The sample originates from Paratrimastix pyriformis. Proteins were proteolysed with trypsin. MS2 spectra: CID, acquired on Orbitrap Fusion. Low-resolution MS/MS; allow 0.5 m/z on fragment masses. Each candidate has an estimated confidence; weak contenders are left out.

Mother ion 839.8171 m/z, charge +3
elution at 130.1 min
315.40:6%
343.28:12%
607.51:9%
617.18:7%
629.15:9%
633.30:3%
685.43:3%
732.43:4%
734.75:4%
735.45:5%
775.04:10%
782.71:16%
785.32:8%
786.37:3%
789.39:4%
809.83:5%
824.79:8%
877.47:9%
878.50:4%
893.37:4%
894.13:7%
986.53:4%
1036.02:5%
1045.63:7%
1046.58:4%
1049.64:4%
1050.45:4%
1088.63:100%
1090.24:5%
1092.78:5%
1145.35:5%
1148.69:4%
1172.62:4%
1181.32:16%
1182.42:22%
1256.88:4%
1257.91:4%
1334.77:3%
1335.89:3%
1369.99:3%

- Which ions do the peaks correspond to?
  {"b1": 343.28, "y9^2": 629.15, "a1": 315.40, "b4": 732.43, "y9": 1256.88, "y14^2": 893.37, "b7": 1049.64, "b5": 789.39, "b8": 1148.69, "y10^2": 685.43, "y10": 1369.99}

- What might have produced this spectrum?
  [TMT6plex]-LPYEGMEVIGK[TMT6plex]PVVVIC[Carbamidomethyl]R (prob. 0.99)

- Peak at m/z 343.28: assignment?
  m/z 343.28 represents b1, namely the first residue (L), charge 1+.

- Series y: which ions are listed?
  y9, y10 and y14.

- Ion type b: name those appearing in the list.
  b1, b4, b5, b7 and b8.

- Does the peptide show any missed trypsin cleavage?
  The peptide contains none.